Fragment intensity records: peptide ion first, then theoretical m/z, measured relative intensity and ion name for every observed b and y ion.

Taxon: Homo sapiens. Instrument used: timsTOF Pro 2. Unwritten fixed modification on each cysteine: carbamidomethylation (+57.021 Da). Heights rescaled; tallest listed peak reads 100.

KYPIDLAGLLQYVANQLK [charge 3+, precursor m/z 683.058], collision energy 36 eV
388.255 23 y3
389.218 11 b3
418.237 74 y7++
429.740 84 b8++
486.282 77 b9++
502.298 100 y4
502.302 19 b4
573.336 69 y5
617.329 50 b5
672.404 51 y6
730.413 50 b6
801.451 9 b7
835.467 63 y7
858.472 43 b8
963.526 10 y8
971.556 61 b9
1076.610 56 y9
1084.640 39 b10
1212.699 44 b11
1246.715 23 y11

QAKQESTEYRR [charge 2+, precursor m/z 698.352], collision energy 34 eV
331.220 100 y2
494.283 39 y3
585.299 64 b5
672.331 21 b6
811.406 64 y6
1068.507 39 y8
1221.586 15 b10

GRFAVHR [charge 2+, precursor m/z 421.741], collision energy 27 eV
214.130 39 b2
312.178 51 y2
361.198 76 b3
411.246 47 y3
432.235 37 b4
482.283 65 y4
531.304 100 b5
629.352 85 y5
668.363 76 b6

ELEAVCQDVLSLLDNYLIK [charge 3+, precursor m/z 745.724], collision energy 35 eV
372.177 33 b3
373.281 62 y3
443.214 85 b4
539.811 15 y9++
542.282 61 b5
650.387 36 y5
702.313 100 b6
765.414 31 y6
767.430 15 y13++
878.498 40 y7
945.398 15 b8
991.582 21 y8
1044.467 14 b9
1078.614 94 y9
1157.551 46 b10
1191.698 31 y10
1244.583 31 b11

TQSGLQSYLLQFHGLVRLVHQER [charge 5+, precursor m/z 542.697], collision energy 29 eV
487.251 100 b5
603.857 80 y10++
615.310 75 b6
668.347 85 y5
672.386 23 y11++
745.921 50 y12++
809.950 18 y13++
866.492 92 y14++
923.034 40 y15++

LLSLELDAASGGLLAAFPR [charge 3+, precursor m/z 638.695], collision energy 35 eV
272.172 39 y2
314.207 7 b3
419.240 9 y3
490.277 53 y4
561.314 100 y5
669.418 7 b6
674.398 36 y6
784.445 7 b7
844.504 7 y8
855.482 7 b8
901.525 15 y9
988.557 8 y10
1059.595 16 y11
1127.594 14 b12

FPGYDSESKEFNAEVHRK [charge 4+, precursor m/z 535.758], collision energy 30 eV
270.174 44 y4++
303.214 18 y2
370.214 33 y6++
440.273 6 y3
465.213 26 b4
500.770 100 y8++
539.341 48 y4
565.291 27 y9++
580.240 19 b5
629.339 14 y10++
668.384 17 y5
672.855 35 y11++
737.376 43 y12++
739.421 36 y6
780.892 6 y13++
796.315 35 b7
838.405 14 y14++
853.464 35 y7
883.347 34 b8
919.937 35 y15++
1000.532 30 y8
1129.575 29 y9
1601.675 7 b14

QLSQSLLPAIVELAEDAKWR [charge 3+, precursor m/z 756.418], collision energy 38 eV
242.150 21 b2
280.669 21 y4++
329.182 62 b3
338.182 11 y5++
361.198 51 y2
402.704 15 y6++
438.222 35 y7++
457.241 8 b4
489.293 13 y3
494.764 65 y8++
559.285 22 y9++
560.330 75 y4
608.820 29 y10++
657.357 29 b6
665.362 52 y11++
675.357 49 y5
700.880 4 y12++
749.407 82 y13++
770.441 35 b7
804.400 29 y6
805.949 31 y14++
862.491 8 y15++
867.493 7 b8
875.437 100 y7
906.007 26 y16++
938.531 27 b9
970.036 21 y17++
988.521 85 y8
1013.552 60 y18++
1051.615 29 b10
1070.094 22 y19++
1117.564 52 y9
1150.683 3 b11
1216.632 58 y10
1279.726 4 b12
1329.716 17 y11
1400.753 4 y12
1497.806 44 y13
1610.890 7 y14

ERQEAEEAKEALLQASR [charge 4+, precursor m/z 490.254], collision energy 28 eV
262.151 37 y2
286.151 24 b2
333.188 100 y3
414.210 77 b3
436.691 88 b7++
461.247 86 y4
543.252 30 b4
574.331 61 y5
600.778 31 b10++
614.289 26 b5
636.297 30 b11++
687.415 32 y6
692.839 13 b12++
743.332 29 b6
872.374 55 b7
887.495 30 y8
943.412 26 b8
1015.589 13 y9
1071.506 81 b9

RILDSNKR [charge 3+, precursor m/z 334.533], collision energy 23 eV
270.192 100 b2
383.277 48 b3
498.303 80 b4
504.289 89 y4
619.316 17 y5

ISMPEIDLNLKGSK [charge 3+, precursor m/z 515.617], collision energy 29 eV
201.123 69 b2
419.261 56 y4
437.753 58 y8++
494.295 100 y9++
532.345 32 y5
558.817 43 y10++
607.343 97 y11++
646.388 56 y6
672.863 15 y12++
759.472 66 y7
874.499 14 y8
987.583 41 y9
1116.626 26 y10
1213.679 32 y11